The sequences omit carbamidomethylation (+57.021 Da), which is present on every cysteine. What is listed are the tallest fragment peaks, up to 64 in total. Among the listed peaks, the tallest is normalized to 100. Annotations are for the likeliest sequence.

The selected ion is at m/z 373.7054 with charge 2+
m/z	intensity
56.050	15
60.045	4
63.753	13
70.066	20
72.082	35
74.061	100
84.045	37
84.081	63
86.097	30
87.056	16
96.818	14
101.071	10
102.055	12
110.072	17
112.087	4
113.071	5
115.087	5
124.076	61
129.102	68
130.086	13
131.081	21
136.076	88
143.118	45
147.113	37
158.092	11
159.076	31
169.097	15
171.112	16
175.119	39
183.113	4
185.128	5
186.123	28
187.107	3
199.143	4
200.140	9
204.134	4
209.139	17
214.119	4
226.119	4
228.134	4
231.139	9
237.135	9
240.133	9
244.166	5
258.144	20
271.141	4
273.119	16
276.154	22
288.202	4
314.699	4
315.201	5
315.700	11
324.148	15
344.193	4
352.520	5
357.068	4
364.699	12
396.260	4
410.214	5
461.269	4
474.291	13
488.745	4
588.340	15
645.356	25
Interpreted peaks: 74.061: a1+; 129.102: y1-H2O+; 84.081: Imm-K-NH3; 147.113: y1+; 84.045: Imm-E-H2O; 72.082: Imm-V; 159.076: b2+; 645.356: y6+; 276.154: y2+; 131.081: a2+; 258.144: y2-H2O+; 87.056: Imm-N; 273.119: b3+; 588.340: y5+; 130.086: y1-NH3+; 474.291: y4+; 102.055: Imm-E; 364.699: precursor-H2O++; 271.141: int. GNV
Ranked matches: {"TGNVVEK": "high"}
Mods: none | Theoretical neutral mass: 745.3970 Da | Precursor error: -1.0 ppm | Explained intensity: 48%

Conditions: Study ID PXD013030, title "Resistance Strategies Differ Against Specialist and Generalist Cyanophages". Sample conditions: organism: Synechococcus; treatment: uninfected. The protease used was trypsin. Data were collected with HCD fragmentation on Q Exactive.